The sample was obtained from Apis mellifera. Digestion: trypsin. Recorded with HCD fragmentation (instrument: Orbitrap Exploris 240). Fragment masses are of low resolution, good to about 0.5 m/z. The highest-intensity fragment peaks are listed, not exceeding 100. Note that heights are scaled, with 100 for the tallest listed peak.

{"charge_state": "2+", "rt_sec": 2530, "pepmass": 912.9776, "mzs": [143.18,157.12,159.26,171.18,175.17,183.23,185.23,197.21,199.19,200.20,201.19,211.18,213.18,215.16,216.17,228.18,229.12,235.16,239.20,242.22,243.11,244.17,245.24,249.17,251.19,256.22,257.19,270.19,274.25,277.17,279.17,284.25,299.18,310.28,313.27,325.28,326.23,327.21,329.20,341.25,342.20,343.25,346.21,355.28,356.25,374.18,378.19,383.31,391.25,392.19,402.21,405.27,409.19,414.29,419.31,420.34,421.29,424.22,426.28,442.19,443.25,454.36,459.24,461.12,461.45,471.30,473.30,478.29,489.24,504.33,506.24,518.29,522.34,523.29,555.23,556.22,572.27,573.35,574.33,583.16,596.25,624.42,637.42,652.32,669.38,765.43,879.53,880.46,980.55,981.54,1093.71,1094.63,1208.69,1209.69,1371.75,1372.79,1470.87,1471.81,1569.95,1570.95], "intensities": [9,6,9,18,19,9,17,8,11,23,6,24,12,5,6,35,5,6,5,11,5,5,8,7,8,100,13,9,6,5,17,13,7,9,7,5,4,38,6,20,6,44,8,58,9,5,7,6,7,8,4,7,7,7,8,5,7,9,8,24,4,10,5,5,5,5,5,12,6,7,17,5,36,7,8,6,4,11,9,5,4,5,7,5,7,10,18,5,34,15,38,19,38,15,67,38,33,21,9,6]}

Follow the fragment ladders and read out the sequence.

Precursor (2+) at m/z 912.9776: neutral mass 1823.941 Da.

With water plus a proton (19.018) as the starting point, the y ladder from the C-terminus reads:
y1 175.17: +156.15 = R
y2 274.25: +99.08 = V
y3 421.29: +147.04 = F
y4 522.34: +101.05 = T
y5 637.42: +115.08 = D
y6 765.43: +128.01 = K/Q
y7 879.53: +114.10 = N
y8 980.55: +101.02 = T
y9 1093.71: +113.16 = L/I
y10 1208.69: +114.98 = D
y11 1371.75: +163.06 = Y
y12 1470.87: +99.12 = V
y13 1569.95: +99.08 = V
What is left from the last y ion to MH+: 255.00 = a gap that may be R + V (this step gives no order)

Reading from the N-terminal end, the b series starts at a proton (1.007):
b2 143.18: +142.17 = tentatively A + A
b3 256.22: +113.04 = L/I
b4 355.28: +99.06 = V
b5 454.36: +99.08 = V

Together the steps give <gap 142.17>LVVYDLTN(K/Q)DTFVR, with each open stretch written as its mass. L stands for leucine or isoleucine, which have the same mass.

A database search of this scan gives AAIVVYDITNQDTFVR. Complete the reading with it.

AA weighs 142.074, for the gap of 142.17.
Whole peptide: calculated 1823.942 Da, measured 1823.941.

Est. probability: 99%
Peaks accounted for: 143.18 (b2) | 157.12 (y1-H2O) | 175.17 (y1) | 228.18 (a3) | 239.20 (b3-NH3) | 256.22 (b3) | 274.25 (y2) | 355.28 (b4) | 356.25 (b4 13C) | 421.29 (y3) | 426.28 (a5) | 454.36 (b5) | 504.33 (y4-H2O) | 522.34 (y4) | 523.29 (y4 13C) | 637.42 (y5) | 765.43 (y6) | 879.53 (y7) | 880.46 (y7 13C) | 980.55 (y8) | 981.54 (y8 13C) | 1093.71 (y9) | 1094.63 (y9 13C) | 1208.69 (y10) | 1209.69 (y10 13C) | 1371.75 (y11) | 1372.79 (y11 13C) | 1470.87 (y12) | 1471.81 (y12 13C) | 1569.95 (y13) | 1570.95 (y13 13C)